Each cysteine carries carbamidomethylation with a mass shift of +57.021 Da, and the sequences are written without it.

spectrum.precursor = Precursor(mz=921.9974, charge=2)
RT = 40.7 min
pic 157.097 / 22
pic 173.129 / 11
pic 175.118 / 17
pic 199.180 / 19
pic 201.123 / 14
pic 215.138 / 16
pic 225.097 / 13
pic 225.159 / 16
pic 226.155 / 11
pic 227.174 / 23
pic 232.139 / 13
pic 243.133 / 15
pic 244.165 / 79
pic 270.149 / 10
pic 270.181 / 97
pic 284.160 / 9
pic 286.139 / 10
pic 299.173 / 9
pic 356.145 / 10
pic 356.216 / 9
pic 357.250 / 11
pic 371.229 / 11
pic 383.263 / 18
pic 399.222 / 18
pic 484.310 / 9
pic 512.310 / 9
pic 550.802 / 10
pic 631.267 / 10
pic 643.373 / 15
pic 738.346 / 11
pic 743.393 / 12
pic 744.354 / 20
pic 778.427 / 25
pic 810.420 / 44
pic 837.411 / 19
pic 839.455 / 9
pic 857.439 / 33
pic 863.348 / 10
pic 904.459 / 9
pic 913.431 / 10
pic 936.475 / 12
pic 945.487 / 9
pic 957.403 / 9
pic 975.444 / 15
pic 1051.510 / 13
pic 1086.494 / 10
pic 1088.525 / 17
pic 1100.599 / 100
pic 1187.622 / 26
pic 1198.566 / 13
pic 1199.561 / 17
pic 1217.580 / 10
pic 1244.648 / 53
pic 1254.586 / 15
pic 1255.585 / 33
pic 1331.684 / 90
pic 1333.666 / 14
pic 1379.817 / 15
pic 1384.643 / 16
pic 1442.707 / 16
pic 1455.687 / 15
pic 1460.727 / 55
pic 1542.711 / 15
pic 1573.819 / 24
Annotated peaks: y(2) +PK = 244.17, y(3) +L = 357.25, y(9) = 1100.60, y(9)^2 = 550.80, y(10) +S = 1187.62, y(11) +G = 1244.65, y(12) +S = 1331.68, y(13) +E = 1460.73, y(14) +L = 1573.82, b(2) +GV = 157.10, b(3) +L = 270.18, b(4) +L = 383.26, b(5) +E = 512.31, b(8) +SGS = 743.39, y(2)-H2O = 226.16, y(13)-H2O = 1442.71, a(5) = 484.31, int. LL-CO = 199.18, int. LE-CO = 215.14, int. LL = 227.17, int. LE = 243.13, int. PEE = 356.15, int. LLE = 356.22, int. PEEFQ = 631.27, int. PEEFQL = 744.35
Sequence: GVLLESGSPEEFQLLPK [99%]
Chemical formula: C84H135N19O27 | Precursor mass error: +1.5 ppm | Explained intensity: 57% | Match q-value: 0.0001 | Neutral mass: 1841.980 Da | Residues the ladder does not order: G1-V2, P9-L14, P16-K17

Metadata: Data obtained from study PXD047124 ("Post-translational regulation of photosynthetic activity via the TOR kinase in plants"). This sample is of Nicotiana benthamiana origin. Recorded for this sample: material: leaf; treatment: biotin labelling; extract: streptavidin enrichment of biotinylated proteins. The enzyme used for digestion was trypsin. MS instrument: Q Exactive | fragmentation: HCD.